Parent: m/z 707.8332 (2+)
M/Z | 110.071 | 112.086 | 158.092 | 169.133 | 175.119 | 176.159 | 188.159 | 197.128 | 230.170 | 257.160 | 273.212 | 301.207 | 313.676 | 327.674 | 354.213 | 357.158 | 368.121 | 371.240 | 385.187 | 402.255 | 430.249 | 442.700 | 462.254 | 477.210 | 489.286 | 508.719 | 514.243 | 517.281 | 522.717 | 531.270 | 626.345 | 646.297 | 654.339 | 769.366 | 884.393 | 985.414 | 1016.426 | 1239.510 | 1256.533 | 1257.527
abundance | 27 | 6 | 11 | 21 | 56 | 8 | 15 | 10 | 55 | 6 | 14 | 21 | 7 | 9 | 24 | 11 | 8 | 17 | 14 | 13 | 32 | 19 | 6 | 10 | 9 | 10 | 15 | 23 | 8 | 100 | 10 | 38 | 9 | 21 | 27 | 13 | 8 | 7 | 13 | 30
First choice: [TMT6plex]-AESHN[Deamidated]DC[Carbamidomethyl]PVR
Confidence in the match: 99%
Alternatives: none
PTMs: a TMT 6/10/11-plex tag on the N-terminus, deamidation on N5 and carbamidomethylation on C7; Monoisotopic mass: 1413.6510 Da; Share of listed intensity explained: 84%; Bond coverage: 8 of 9; Taxon: Homo sapiens
Fragment matches: 531.270 y4, 175.119 y1, 230.170 cleaved tag, 646.297 y5, 430.249 b2, 884.393 b6, 110.071 imm(H), 354.213 y3-NH3, 517.281 b3, 769.366 b5, 301.207 b1, 169.133 int(PV-CO), 442.700 b6^2, 371.240 y3, 514.243 y4-NH3, 385.187 b5^2, 273.212 a1, 985.414 y8, 402.255 a2, 357.158 int(C[Carbamidomethyl]PV), 158.092 y1-NH3, 626.345 a4, 197.128 int(PV), 654.339 b4, 489.286 a3, 368.121 int(HN[Deamidated]D), 522.717 b7^2, 257.160 y2-NH3, 112.086 imm(R-NH3)

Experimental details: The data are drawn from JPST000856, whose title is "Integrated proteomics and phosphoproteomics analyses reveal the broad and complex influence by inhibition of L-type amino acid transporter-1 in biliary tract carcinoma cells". Material from Homo sapiens was analysed. Sample conditions: strain: KKU-213; material: biliary tract cancer cells; extract: whole proteome. Proteins were cut into peptides with trypsin. Tandem mass spectra were obtained on Q Exactive.